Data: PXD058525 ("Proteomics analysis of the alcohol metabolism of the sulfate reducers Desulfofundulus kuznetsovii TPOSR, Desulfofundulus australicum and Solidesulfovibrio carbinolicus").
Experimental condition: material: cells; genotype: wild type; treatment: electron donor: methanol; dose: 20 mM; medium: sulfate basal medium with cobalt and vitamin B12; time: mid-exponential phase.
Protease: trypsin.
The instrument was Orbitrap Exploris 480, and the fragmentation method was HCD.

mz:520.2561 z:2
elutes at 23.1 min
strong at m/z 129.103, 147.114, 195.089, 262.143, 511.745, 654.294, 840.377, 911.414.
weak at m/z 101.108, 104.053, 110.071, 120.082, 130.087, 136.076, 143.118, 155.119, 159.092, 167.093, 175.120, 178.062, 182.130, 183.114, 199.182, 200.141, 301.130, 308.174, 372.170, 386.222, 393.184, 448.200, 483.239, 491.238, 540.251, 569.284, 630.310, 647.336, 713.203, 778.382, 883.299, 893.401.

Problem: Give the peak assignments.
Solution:
| m/z | ion |
|---|---|
| 147.114 | y1 |
| 262.143 | y2 |
| 393.184 | y3 |
| 540.251 | y4 |
| 654.294 | y5 |
| 840.377 | y6 |
| 911.414 | y7 |
| 200.141 | b2 |
| 386.222 | b3 |
| 647.336 | b5 |
| 778.382 | b6 |
| 893.401 | b7 |
| 129.103 | y1-H2O |
| 130.087 | y1-NH3 |
| 182.130 | b2-H2O |
| 183.114 | b2-NH3 |
| 483.239 | b4-NH3 |
| 630.310 | b5-NH3 |
| 101.108 | a1 |
| 511.745 | prec-NH3²⁺ |
| 301.130 | int(WN) |
| 372.170 | int(AWN) |
| 448.200 | int(WNF) |
| 104.053 | imm(M) |
| 120.082 | imm(F) |
| 159.092 | imm(W) |

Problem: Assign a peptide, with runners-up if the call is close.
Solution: KAWNFMDK
Confidence in the match: 99%
Lower-ranked matches: n/a

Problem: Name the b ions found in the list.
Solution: b2, b3, b5, b6 and b7.

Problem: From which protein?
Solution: Disulfide bond formation protein DsbA (C3Y92_11115, A0A4P6HKT8, Solidesulfovibrio carbinolicus), residues 158 to 165.